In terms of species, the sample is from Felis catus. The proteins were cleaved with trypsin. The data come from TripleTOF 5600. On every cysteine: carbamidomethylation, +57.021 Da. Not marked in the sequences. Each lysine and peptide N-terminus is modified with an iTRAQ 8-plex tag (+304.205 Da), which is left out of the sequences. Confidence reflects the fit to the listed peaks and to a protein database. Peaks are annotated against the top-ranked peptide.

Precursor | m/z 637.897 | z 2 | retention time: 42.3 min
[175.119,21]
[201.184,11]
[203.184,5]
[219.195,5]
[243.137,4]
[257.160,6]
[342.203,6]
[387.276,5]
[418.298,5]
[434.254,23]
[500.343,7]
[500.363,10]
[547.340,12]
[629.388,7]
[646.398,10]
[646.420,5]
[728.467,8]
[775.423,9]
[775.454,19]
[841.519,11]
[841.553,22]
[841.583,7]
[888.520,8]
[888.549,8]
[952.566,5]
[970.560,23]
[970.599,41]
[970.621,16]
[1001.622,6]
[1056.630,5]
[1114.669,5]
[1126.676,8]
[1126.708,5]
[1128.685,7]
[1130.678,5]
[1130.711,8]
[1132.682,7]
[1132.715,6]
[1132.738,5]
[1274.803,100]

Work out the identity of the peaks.
* 175.12 = y1 +R
* 387.28 = y3 +LV
* 500.36 = y4 +L
* 629.39 = y5 +E
* 728.47 = y6 +V
* 841.55 = y7 +L
* 434.25 = b1 +E
* 547.34 = b2 +L
* 646.40 = b3 +V
* 775.45 = b4 +E
* 888.55 = b5 +L
* 1001.62 = b6 +L
* 257.16 = y2-NH3
* 1274.80 = parent
* 342.20 = int. LVE

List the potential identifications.
ELVELLVR
Probability: 0.99
Lower-ranked matches: -

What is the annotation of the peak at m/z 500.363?
You are looking at y4 at m/z 500.363, which corresponds to the last 4 residues (LLVR), charge 1+.